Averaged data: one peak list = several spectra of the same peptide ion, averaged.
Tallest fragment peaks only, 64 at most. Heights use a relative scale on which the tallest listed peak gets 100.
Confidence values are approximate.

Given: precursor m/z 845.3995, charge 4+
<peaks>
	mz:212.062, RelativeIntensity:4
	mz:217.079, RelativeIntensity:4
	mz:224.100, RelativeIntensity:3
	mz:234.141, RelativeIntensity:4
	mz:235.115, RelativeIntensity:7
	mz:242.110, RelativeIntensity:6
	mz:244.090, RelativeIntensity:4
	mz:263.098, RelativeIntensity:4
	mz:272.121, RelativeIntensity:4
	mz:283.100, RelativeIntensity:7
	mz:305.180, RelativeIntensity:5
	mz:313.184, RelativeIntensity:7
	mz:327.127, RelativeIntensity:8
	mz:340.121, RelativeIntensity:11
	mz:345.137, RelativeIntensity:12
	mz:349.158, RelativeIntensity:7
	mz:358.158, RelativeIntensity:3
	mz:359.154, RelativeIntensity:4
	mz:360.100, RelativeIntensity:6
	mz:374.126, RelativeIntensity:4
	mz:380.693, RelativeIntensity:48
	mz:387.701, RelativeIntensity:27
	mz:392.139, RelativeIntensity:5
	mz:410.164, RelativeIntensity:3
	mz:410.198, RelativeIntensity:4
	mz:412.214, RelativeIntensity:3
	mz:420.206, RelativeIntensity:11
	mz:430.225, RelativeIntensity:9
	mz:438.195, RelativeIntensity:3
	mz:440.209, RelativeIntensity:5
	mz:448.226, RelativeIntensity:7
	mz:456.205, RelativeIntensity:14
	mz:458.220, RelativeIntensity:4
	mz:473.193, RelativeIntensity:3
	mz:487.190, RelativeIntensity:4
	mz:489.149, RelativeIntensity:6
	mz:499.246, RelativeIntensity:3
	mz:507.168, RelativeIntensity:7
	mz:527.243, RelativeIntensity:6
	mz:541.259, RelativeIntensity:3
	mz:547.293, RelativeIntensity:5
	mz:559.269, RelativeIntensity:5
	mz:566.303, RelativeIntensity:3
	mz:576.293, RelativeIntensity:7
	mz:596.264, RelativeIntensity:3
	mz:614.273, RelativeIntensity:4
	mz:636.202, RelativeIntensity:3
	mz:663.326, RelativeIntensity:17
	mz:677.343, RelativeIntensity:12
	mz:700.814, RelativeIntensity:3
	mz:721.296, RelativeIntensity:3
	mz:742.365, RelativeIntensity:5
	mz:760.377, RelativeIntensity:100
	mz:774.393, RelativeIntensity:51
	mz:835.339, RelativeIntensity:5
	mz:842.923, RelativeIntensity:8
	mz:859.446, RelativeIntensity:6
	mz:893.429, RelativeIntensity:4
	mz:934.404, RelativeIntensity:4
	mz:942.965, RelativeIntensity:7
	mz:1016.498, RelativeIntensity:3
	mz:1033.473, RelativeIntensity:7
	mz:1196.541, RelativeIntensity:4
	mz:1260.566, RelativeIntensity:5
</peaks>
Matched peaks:
217.079 internal-DT
224.100 internal-PSG-H2O
234.141 y2
235.115 internal-PH
242.110 internal-PSG
244.090 b3
263.098 internal-FD
272.121 internal-GVD
305.180 y3
313.184 internal-NVV
327.127 b4-H2O
345.137 b4
349.158 internal-PHN
359.154 internal-SGVD
360.100 internal-DED
374.126 internal-FDE-H2O
380.693 y8^2
392.139 internal-FDE
420.206 y4
430.225 y9^2
440.209 b5-H2O
448.226 internal-PHNV
456.205 internal-PSGVD
458.220 b5
489.149 internal-DEDE
507.168 internal-FDED
527.243 internal-PSGVDA
541.259 b6-H2O
547.293 internal-PHNVV
559.269 b6
576.293 y6
663.326 y7
742.365 y8-H2O
760.377 y8
859.446 y9
893.429 b17^2
942.965 b18^2
1016.498 b19^2
1260.566 b23^2
First choice: AGDTITFKN(deam)NAGFPHNVVFDEDEVPSGVDASK
Confidence in the match: very weak, 35%
Next best: AGDTITFKNN(deam)AGFPHNVVFDEDEVPSGVDASK [very weak, 30%]; AGDTITFKNNAGFPHN(deam)VVFDEDEVPSGVDASK [very weak, 20%]
These differ only in where the modification sits.

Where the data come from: The sample analysed here came from Zea mays. Fragmented by CID.